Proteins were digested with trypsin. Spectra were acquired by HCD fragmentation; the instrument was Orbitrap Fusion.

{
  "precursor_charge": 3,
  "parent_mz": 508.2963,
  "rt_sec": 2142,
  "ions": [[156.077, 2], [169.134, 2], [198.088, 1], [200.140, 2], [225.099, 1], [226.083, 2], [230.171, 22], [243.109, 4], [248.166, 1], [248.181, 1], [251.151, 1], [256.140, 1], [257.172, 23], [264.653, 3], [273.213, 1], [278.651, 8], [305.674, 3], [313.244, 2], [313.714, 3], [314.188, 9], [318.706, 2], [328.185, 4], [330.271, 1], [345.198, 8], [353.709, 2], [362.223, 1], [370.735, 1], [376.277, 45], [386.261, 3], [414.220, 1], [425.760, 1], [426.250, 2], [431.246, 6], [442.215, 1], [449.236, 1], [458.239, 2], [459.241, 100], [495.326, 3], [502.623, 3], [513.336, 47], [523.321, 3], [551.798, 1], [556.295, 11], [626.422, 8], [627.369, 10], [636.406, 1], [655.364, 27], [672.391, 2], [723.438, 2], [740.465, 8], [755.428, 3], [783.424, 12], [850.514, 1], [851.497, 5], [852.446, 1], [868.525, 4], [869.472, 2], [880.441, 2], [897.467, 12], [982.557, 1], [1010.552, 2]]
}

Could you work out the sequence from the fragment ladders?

The precursor appears at m/z 508.2963 with charge 3+; its neutral mass is 1521.867 Da.

Starting from water plus a proton (19.018), the y series reads from the C-terminus:
y1 376.277: +357.259 = K(+229.16)
y2 513.336: +137.059 = H
y3 626.422: +113.086 = L/I
y4 740.465: +114.043 = N
y5 868.525: +128.060 = Q
Beyond the last y ion, up to the whole peptide (MH+): 654.35 = a gap of unknown composition

b ions in order from the N-terminus, measured from a proton (1.007):
b1 345.198: +344.191 = D with the terminal +229.16
b2 459.241: +114.043 = N
b3 556.295: +97.054 = P
b4 655.364: +99.069 = V
b5 783.424: +128.060 = Q
b6 897.467: +114.043 = N
b7 1010.552: +113.085 = L/I
(MH+ - H2O) less the final b ion: 494.31 = a mass that would fit H + K(+229.16)

Result: (tmt)-DNPVQNLHK(tmt), 1521.867 Da (calculated). Telling L from I takes more than these masses.

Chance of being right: 0.99
Ion assignments: 376.277: y1 | 513.336: y2 | 257.172: y2²⁺ | 626.422: y3 | 313.714: y3²⁺ | 740.465: y4 | 370.735: y4²⁺ | 868.525: y5 | 345.198: b1 | 459.241: b2 | 556.295: b3 | 655.364: b4 | 783.424: b5 | 897.467: b6 | 1010.552: b7 | 495.326: y2-H2O | 723.438: y4-NH3 | 362.223: y4-NH3²⁺ | 851.497: y5-NH3 | 426.250: y5-NH3²⁺ | 442.215: b2-NH3 | 880.441: b6-NH3 | 431.246: a2 | 627.369: a4 | 755.428: a5 | 869.472: a6 | 982.557: a7 | 502.623: p-NH3³⁺ | 243.109: QN internal | 251.151: LH internal | 230.171: intact tag